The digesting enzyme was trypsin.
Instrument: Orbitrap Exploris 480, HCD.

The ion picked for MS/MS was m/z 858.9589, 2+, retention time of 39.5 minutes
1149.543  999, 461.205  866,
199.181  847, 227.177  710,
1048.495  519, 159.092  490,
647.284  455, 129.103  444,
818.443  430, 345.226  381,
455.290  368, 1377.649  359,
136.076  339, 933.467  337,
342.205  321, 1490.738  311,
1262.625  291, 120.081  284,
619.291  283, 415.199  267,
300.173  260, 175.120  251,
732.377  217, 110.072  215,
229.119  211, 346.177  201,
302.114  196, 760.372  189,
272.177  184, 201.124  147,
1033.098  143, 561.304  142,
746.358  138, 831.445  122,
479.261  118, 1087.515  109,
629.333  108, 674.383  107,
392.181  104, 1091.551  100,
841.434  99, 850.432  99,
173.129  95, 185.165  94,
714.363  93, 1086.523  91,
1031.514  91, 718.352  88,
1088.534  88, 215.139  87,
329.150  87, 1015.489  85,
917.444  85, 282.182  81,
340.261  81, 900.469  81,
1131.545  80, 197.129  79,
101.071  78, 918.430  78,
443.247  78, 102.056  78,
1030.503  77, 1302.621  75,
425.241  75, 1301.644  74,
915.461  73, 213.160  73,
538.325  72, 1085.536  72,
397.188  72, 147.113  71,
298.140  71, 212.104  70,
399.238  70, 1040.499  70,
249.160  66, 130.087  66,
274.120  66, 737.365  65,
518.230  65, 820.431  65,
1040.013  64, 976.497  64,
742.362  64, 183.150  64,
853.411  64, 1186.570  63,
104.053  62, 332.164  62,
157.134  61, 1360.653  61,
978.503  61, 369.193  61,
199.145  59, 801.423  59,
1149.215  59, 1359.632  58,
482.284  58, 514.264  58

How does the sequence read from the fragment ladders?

The precursor at m/z 858.9589, charge 2+, has a neutral mass of 1715.903 Da.

y series read C-terminus first; origin at water plus a proton (19.018):
y1 175.120: +156.102 = R
y3 345.226: +170.106 = tentatively A + V, or G + L/I, order unknown
y5 561.304: +216.078 = tentatively C + L/I, or D + T, or E + S, order unknown
y6 674.383: +113.079 = L/I
y8 818.443: +144.060 = tentatively G + S, order unknown
y9 933.467: +115.024 = D
y10 1048.495: +115.028 = D
y11 1149.543: +101.048 = T
y12 1262.625: +113.082 = L/I
y13 1377.649: +115.024 = D
y14 1490.738: +113.089 = L/I
What is left from the last y ion to MH+: 226.17 = maybe L/I + L/I

b fragments, read from the N-terminus, starting with one proton (1.007):
b2 227.177: +226.170 = maybe L/I + L/I
b3 340.261: +113.084 = L/I
b4 455.290: +115.029 = D

The steps fix <226.170>LDLTDD<144.060>L<216.078><170.106>R, where a mass stands for residues that they leave open. L stands for leucine or isoleucine, which have the same mass.

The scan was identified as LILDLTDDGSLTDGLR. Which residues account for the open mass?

Gap 226.170 -> LI (226.168)
Gap 144.060 -> GS (144.053)
Gap 216.078 -> TD (216.075)
Gap 170.106 -> GL (170.106)
Its calculated mass is 1715.894 Da, and the precursor gives 1715.903.

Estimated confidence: 99%
Annotated peaks: y1 = 175.12, y3 = 345.23, y5 = 561.30, y6 = 674.38, y8 = 818.44, y9 = 933.47, y10 = 1048.50, y11 = 1149.54, y12 = 1262.63, y13 = 1377.65, y14 = 1490.74, b2 = 227.18, b3 = 340.26, b4 = 455.29, y8-NH3 = 801.42, y9-H2O = 915.46, y11-H2O = 1131.55, y13-H2O = 1359.63, y14-NH3²⁺ = 737.37, a2 = 199.18, internal ILD = 342.21